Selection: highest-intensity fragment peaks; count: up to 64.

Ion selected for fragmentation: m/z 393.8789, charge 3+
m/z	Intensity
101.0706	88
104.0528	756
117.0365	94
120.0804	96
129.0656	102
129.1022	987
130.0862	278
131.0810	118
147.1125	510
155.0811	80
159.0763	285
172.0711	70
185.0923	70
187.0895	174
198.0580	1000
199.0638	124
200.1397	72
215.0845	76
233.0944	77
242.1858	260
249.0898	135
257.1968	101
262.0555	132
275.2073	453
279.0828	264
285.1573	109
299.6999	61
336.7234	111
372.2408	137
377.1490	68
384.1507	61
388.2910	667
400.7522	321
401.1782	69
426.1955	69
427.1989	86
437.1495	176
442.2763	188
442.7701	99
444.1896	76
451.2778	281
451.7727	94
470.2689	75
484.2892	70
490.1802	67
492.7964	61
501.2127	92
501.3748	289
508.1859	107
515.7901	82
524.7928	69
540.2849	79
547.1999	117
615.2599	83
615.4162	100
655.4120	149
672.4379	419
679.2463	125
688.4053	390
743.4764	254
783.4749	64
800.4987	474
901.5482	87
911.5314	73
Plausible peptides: {"MM[Oxidation]TGAGNILKK": "65%", "M[Oxidation]MTGAGNILKK": "30%"}
Peak annotations for the leading candidate:
int(GA-CO)	101.0706
imm(M)	104.0528
int(GA)	129.0656
y1-H2O	129.1022
y1-NH3	130.0862
int(TG-CO)	131.0810
y1	147.1125
int(TG)	159.0763
int(GN)	172.0711
b2-CH4SO	215.0845
int(LK)	242.1858
int(M[Oxidation]T)	249.0898
y2-H2O	257.1968
y2	275.2073
b2	279.0828
int(GNI)	285.1573
y5-NH3++	299.6999
y6++	336.7234
y7++	372.2408
int(M[Oxidation]TGA)	377.1490
y3	388.2910
y8++	400.7522
b4	437.1495
b5-CH4SO	444.1896
y9++	451.2778
y9++ isotope	451.7727
b5-H2O	490.1802
y10-CH4SO++	492.7964
b6-CH4SO	501.2127
y4	501.3748
b5	508.1859
y10-H2O++	515.7901
y10++	524.7928
b6-H2O	547.1999
b7-CH4SO	615.2599
y5	615.4162
y6-NH3	655.4120
y6	672.4379
b7	679.2463
y7	743.4764
y8-NH3	783.4749
y8	800.4987
y9	901.5482

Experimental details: Recorded for this sample: run type: standard; material: synthetic tryptic peptide pool. MS instrument: Orbitrap Fusion ETD | fragmentation: HCD. Material: synthetic peptides.